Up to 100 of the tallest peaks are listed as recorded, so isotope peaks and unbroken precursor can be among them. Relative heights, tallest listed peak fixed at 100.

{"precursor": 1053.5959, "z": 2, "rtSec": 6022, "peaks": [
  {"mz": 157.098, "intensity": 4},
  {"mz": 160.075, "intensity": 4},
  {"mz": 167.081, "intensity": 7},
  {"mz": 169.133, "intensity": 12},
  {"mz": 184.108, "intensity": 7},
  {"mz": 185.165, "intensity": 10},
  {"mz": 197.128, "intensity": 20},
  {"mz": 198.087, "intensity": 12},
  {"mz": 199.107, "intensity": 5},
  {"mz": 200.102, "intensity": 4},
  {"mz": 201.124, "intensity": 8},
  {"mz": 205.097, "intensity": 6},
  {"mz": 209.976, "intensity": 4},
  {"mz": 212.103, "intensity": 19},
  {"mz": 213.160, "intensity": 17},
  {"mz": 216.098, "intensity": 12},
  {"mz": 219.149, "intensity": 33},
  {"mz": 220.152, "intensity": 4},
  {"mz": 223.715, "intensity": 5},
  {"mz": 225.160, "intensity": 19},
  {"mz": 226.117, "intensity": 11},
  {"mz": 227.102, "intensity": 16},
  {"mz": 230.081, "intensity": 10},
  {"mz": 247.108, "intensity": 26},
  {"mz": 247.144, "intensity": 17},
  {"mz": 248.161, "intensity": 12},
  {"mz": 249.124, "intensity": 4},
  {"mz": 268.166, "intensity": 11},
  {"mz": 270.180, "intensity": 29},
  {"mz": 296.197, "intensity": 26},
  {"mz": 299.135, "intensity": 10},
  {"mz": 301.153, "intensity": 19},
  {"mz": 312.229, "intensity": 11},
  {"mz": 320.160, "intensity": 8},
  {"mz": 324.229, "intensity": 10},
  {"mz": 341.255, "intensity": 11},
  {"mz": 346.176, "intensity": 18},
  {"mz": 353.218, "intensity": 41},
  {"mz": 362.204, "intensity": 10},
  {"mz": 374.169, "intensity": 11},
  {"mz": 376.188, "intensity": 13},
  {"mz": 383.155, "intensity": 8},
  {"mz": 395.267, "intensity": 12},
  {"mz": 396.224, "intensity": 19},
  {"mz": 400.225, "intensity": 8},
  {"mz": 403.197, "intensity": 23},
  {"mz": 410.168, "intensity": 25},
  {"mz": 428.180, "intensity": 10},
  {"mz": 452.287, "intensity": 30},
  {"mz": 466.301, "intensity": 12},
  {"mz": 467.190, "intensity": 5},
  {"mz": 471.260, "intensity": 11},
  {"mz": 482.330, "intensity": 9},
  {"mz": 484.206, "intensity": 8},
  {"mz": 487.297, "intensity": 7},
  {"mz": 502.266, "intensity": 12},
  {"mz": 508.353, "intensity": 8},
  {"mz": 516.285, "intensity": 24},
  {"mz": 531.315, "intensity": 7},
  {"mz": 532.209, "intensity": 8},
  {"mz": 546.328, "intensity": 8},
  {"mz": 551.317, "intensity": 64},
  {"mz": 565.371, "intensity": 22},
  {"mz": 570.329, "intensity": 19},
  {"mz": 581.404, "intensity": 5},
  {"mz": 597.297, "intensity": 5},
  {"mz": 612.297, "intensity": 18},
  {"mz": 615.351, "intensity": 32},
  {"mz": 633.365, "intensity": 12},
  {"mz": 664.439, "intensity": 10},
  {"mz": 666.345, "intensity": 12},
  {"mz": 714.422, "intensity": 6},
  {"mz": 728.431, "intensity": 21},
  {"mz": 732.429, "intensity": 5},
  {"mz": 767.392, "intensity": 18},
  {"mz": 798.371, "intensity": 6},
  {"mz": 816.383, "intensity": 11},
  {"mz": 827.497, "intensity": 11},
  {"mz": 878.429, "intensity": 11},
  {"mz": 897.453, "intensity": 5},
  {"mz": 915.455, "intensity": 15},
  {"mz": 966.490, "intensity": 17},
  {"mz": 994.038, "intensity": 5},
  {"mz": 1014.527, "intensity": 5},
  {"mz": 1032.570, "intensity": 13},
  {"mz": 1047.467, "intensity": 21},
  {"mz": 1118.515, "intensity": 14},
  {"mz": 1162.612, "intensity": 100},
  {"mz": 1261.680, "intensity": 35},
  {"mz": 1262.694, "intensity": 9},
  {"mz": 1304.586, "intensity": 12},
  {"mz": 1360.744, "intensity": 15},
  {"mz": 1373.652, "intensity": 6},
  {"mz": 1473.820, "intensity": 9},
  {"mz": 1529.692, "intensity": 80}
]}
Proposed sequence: LGVYTVLVVPVAQTDGFVTK
ID confidence: 99%
Elemental formula: C99H160N22O28 | Bonds covered: 10 of 19 | Measured neutral mass: 2105.177 Da
Explained peaks:
248.16 → y2
268.17 → internal-PVA
270.18 → b3
296.20 → internal-VVP
312.23 → internal-VLV
320.16 → internal-GVY
395.27 → internal-VVPV
396.22 → internal-PVAQ
516.29 → b5-18
551.32 → y5
612.30 → internal-PVAQTD
615.35 → b6-18
633.37 → b6
666.35 → y6
728.43 → b7-18
767.39 → y7
827.50 → b8-18
878.43 → y8-17
966.49 → y9
1162.61 → y11
1261.68 → y12
1262.69 → y12 13C
1360.74 → y13
1473.82 → y14
Probably co-isolated: ETNTMPQWAGSCWYYLR/2 at m/z 1053.46, with y8 1047.47, y9 1118.52, y10 1304.59, y12 1529.69

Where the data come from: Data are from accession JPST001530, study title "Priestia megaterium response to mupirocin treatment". The biological source of the sample is Priestia megaterium NBRC 15308 = ATCC 14581. Enzyme used for proteolysis: trypsin. Spectrometer: Q Exactive.